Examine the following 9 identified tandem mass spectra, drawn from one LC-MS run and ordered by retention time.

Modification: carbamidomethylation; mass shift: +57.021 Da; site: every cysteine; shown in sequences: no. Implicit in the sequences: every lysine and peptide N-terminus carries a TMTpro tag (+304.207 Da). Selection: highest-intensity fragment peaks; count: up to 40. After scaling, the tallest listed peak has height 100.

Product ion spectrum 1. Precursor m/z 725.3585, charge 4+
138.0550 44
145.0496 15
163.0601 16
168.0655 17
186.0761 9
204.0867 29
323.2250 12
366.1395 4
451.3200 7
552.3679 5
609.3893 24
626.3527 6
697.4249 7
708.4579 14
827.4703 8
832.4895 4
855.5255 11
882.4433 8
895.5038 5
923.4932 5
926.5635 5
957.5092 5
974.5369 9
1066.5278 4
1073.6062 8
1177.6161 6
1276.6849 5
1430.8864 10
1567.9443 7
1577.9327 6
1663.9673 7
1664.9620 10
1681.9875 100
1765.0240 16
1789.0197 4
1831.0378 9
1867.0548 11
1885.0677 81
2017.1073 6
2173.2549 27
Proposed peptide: N(HexNAc2Hex5)HSLAFVGTK
Confidence: 90%
PTMs: an N-glycan of composition HexNAc2Hex5 on N1
Chemical formula: C110[13C]14H202N18[15N]4O55
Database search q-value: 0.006
Protein: Plexin-A4 (Plxna4, D3ZES7)
Location: 441-450
Order not shown by the fragments: N1-L4
Identified fragments: 1681.9875 is Y0, 1885.0677 is Y1, 138.0550 is oxonium HexNAc fragment, 204.0867 is oxonium HexNAc, 609.3893 is y3, 168.0655 is oxonium HexNAc-2H2O, 708.4579 is y4, 855.5255 is y5, 186.0761 is oxonium HexNAc-H2O, 974.5369 is b6, 1073.6062 is b7, 827.4703 is b5, 451.3200 is y1, 552.3679 is y2, 957.5092 is b6-NH3, 926.5635 is y6, 366.1395 is oxonium HexHexNAc

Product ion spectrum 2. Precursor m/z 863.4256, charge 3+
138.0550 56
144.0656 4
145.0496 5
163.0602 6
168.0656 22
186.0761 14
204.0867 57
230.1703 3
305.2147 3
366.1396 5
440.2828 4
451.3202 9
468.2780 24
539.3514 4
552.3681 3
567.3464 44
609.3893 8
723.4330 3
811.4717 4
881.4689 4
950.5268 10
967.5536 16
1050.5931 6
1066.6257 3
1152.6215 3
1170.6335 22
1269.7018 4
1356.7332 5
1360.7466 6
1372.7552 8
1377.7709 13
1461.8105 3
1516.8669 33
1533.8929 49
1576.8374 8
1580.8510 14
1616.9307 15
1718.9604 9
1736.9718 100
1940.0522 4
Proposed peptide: YVPFN(HexNAc2Hex4)GTK
Confidence: 90%
PTMs: an N-glycan of composition HexNAc2Hex4 on N5
Chemical formula: C100[13C]14H180N14[15N]4O48
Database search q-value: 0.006
Protein: Neurofascin (Nfasc, P97685)
Location: 862-869
Order not shown by the fragments: P3-F4
Identified fragments: 1736.9718 is Y1, 204.0867 is oxonium HexNAc, 138.0550 is oxonium HexNAc fragment, 1533.8929 is Y0, 567.3464 is b2, 468.2780 is b1, 168.0656 is oxonium HexNAc-2H2O, 967.5536 is y6, 186.0761 is oxonium HexNAc-H2O, 950.5268 is y6-NH3, 451.3202 is y1, 609.3893 is y3, 366.1396 is oxonium HexHexNAc, 144.0656 is oxonium HexNAc fragment, 539.3514 is a2, 811.4717 is b4, 1940.0522 is Y2, 440.2828 is a1, 305.2147 is cleaved tag, 552.3681 is y2, 1066.6257 is y7, 723.4330 is y4

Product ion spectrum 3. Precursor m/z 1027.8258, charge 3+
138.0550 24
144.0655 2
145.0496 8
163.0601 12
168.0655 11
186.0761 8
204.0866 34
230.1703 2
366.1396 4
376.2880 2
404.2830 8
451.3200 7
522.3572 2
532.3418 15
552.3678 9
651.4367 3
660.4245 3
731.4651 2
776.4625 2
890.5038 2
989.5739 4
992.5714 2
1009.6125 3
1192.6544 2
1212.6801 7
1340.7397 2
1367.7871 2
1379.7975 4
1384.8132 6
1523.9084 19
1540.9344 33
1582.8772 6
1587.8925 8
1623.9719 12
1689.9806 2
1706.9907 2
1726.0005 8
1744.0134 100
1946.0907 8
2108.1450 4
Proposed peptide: VQPFN(HexNAc2Hex7)VTK
Confidence: 90%
PTMs: an N-glycan of composition HexNAc2Hex7 on N5
Chemical formula: C117[13C]14H215N15[15N]4O63
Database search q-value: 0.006
Protein: Lysosome-associated membrane glycoprotein 2 (Lamp2, P17046)
Location: 353-360
Order not shown by the fragments: P3-F4
Identified fragments: 1744.0134 is Y1, 204.0866 is oxonium HexNAc, 1540.9344 is Y0, 138.0550 is oxonium HexNAc fragment, 532.3418 is b2, 168.0655 is oxonium HexNAc-2H2O, 552.3678 is y2, 186.0761 is oxonium HexNAc-H2O, 404.2830 is b1, 451.3200 is y1, 366.1396 is oxonium HexHexNAc, 989.5739 is b6, 651.4367 is y3, 776.4625 is b4, 890.5038 is b5, 992.5714 is y6-NH3, 144.0655 is oxonium HexNAc fragment, 376.2880 is a1

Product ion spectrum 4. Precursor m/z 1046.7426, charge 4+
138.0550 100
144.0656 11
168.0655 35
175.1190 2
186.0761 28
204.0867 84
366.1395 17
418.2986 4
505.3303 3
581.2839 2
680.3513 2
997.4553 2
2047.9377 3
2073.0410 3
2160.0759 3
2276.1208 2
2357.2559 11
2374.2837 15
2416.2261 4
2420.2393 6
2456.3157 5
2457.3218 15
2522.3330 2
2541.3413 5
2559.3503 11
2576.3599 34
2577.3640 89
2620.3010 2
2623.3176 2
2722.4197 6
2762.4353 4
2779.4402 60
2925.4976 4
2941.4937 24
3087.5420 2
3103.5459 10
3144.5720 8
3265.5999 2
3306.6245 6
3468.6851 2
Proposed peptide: ISPGKN(HexNAc5Hex4Fuc1)ATGMEVGWYR
Confidence: 90%
PTMs: an N-glycan of composition HexNAc5Hex4Fuc1 on N6
Chemical formula: C164[13C]14H285N29[15N]4O78S
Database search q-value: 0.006
Protein: Myelin-oligodendrocyte glycoprotein (Mog, Q63345)
Location: 53-68
Order not shown by the fragments: P3-T8, G9-E11, G13-Y15
Identified fragments: 138.0550 is oxonium HexNAc fragment, 2577.3640 is Y1, 204.0867 is oxonium HexNAc, 168.0655 is oxonium HexNAc-2H2O, 186.0761 is oxonium HexNAc-H2O, 366.1395 is oxonium HexHexNAc, 2374.2837 is Y0, 144.0656 is oxonium HexNAc fragment, 418.2986 is b1, 505.3303 is b2, 175.1190 is y1, 997.4553 is y8, 680.3513 is y5, 581.2839 is y4

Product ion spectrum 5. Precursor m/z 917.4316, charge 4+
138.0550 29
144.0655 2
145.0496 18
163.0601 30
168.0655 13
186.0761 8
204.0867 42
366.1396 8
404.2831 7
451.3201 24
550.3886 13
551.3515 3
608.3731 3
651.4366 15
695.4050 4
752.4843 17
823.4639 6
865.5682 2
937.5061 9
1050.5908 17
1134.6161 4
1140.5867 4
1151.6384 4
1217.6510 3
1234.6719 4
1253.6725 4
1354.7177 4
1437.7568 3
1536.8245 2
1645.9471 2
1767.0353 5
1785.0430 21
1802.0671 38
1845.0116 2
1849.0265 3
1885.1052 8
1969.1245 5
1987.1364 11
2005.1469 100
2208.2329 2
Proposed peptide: VFGSQN(HexNAc2Hex9)LTTVK
Confidence: 90%
PTMs: an N-glycan of composition HexNAc2Hex9 on N6
Chemical formula: C139[13C]14H254N18[15N]4O78
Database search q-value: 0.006
Protein: Hypoxia up-regulated protein 1 (Hyou1, Q63617)
Location: 510-520
Order not shown by the fragments: none
Identified fragments: 2005.1469 is Y1, 204.0867 is oxonium HexNAc, 1802.0671 is Y0, 138.0550 is oxonium HexNAc fragment, 451.3201 is y1, 752.4843 is y4, 1050.5908 is b7, 651.4366 is y3, 168.0655 is oxonium HexNAc-2H2O, 550.3886 is y2, 937.5061 is b6, 186.0761 is oxonium HexNAc-H2O, 366.1396 is oxonium HexHexNAc, 404.2831 is b1, 823.4639 is b5, 1134.6161 is b8-NH3, 695.4050 is b4, 1151.6384 is b8, 1234.6719 is b9-H2O, 551.3515 is b2, 608.3731 is b3, 865.5682 is y5, 144.0655 is oxonium HexNAc fragment, 2208.2329 is Y2

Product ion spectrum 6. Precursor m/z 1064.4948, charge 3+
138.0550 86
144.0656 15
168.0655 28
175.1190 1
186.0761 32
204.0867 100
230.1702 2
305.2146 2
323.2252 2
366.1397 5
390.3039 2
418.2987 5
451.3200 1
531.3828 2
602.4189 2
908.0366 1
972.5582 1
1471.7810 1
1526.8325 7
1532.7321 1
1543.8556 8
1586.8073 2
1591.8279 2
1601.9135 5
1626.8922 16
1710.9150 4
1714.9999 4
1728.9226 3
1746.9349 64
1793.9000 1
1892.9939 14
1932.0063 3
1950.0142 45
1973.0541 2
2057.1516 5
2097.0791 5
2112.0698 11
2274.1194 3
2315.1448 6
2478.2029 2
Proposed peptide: IIAFN(HexNAc5Hex3Fuc1)NSGTFR
Confidence: 90%
PTMs: an N-glycan of composition HexNAc5Hex3Fuc1 on N5
Chemical formula: C128[13C]7H216N22[15N]2O63
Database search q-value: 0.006
Order not shown by the fragments: F4-F10
Identified fragments: 204.0867 is oxonium HexNAc, 138.0550 is oxonium HexNAc fragment, 1746.9349 is Y1, 1950.0142 is Y2, 186.0761 is oxonium HexNAc-H2O, 168.0655 is oxonium HexNAc-2H2O, 144.0656 is oxonium HexNAc fragment, 1892.9939 is Y1+Fuc, 2112.0698 is Y3, 1543.8556 is Y0, 366.1397 is oxonium HexHexNAc, 418.2987 is b1, 2274.1194 is Y4, 531.3828 is b2, 602.4189 is b3, 305.2146 is cleaved tag, 390.3039 is a1, 175.1190 is y1

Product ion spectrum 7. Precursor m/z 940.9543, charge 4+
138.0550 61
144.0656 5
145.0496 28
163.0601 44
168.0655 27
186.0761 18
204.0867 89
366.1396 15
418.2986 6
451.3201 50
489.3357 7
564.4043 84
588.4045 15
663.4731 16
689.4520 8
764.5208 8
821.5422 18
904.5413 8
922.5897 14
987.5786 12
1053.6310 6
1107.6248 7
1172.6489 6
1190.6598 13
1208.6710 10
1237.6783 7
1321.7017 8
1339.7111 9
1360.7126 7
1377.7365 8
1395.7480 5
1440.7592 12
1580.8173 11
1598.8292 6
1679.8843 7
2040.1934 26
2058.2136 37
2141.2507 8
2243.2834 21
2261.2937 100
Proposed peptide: LAVTN(HexNAc2Hex8)TTMTGTVLK
Confidence: 90%
PTMs: an N-glycan of composition HexNAc2Hex8 on N5
Chemical formula: C142[13C]14H268N20[15N]4O77S
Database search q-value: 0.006
Order not shown by the fragments: N5-T6
Identified fragments: 2261.2937 is Y1, 204.0867 is oxonium HexNAc, 564.4043 is y2, 138.0550 is oxonium HexNAc fragment, 451.3201 is y1, 2058.2136 is Y0, 168.0655 is oxonium HexNAc-2H2O, 821.5422 is y5, 186.0761 is oxonium HexNAc-H2O, 663.4731 is y3, 588.4045 is b3, 366.1396 is oxonium HexHexNAc, 922.5897 is y6, 987.5786 is b7-H2O, 904.5413 is b6, 1377.7365 is b11-H2O, 689.4520 is b4, 764.5208 is y4, 1237.6783 is b9, 489.3357 is b2, 1053.6310 is y7, 418.2986 is b1, 1395.7480 is b11, 144.0656 is oxonium HexNAc fragment

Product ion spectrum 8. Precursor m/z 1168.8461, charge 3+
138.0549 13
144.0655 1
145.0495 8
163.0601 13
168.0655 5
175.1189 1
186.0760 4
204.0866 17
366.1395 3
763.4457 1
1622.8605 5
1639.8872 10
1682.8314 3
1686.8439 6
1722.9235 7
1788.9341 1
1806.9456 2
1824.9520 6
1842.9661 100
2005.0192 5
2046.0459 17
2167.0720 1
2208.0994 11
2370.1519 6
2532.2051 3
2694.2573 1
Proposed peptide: AN(HexNAc2Hex9)NSWFQSILR
Confidence: 90%
PTMs: an N-glycan of composition HexNAc2Hex9 on N2
Chemical formula: C138[13C]7H231N21[15N]2O75
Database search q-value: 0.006
Protein: Nicastrin (Ncstn, Q8CGU6)
Location: 528-538
Order not shown by the fragments: A1-W5, F6-L10
Identified fragments: 1842.9661 is Y1, 204.0866 is oxonium HexNAc, 2046.0459 is Y2, 138.0549 is oxonium HexNAc fragment, 2208.0994 is Y3, 1639.8872 is Y0, 2370.1519 is Y4, 168.0655 is oxonium HexNAc-2H2O, 186.0760 is oxonium HexNAc-H2O, 366.1395 is oxonium HexHexNAc, 2532.2051 is Y5, 763.4457 is y6, 144.0655 is oxonium HexNAc fragment, 175.1189 is y1

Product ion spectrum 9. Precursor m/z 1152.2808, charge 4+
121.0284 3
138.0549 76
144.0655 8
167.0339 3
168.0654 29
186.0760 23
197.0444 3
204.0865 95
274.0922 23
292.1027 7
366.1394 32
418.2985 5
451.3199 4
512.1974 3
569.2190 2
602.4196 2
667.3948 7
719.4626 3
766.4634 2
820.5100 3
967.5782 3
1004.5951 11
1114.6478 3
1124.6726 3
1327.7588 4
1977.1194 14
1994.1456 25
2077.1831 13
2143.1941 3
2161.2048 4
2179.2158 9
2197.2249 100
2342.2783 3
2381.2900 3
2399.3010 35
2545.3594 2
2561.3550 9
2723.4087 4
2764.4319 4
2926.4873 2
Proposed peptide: ISTLTFFNVSEK with an N-glycan of about 2612 Da, composition not settled
Confidence: 90%
Identified fragments: 2197.2249 is Y1, 204.0865 is oxonium HexNAc, 138.0549 is oxonium HexNAc fragment, 366.1394 is oxonium HexHexNAc, 168.0654 is oxonium HexNAc-2H2O, 1994.1456 is Y0, 186.0760 is oxonium HexNAc-H2O, 274.0922 is oxonium NeuAc-H2O, 144.0655 is oxonium HexNAc fragment, 667.3948 is y3, 292.1027 is oxonium NeuAc, 418.2985 is b1, 451.3199 is y1, 1327.7588 is b9, 820.5100 is b5, 1114.6478 is b7, 719.4626 is b4, 512.1974 is oxonium HexHexNAcFuc, 967.5782 is b6, 766.4634 is y4

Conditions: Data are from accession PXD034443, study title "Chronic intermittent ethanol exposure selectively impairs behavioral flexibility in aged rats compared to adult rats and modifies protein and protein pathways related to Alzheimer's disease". Sample organism: Rattus norvegicus. Recorded for this sample: material: hippocampus; time: young adult (8 weeks old at start); tmt mix: ethanol gavage and water gavage rats; fraction: 11. Digestion protease: trypsin. Instrument of acquisition: Q Exactive HF.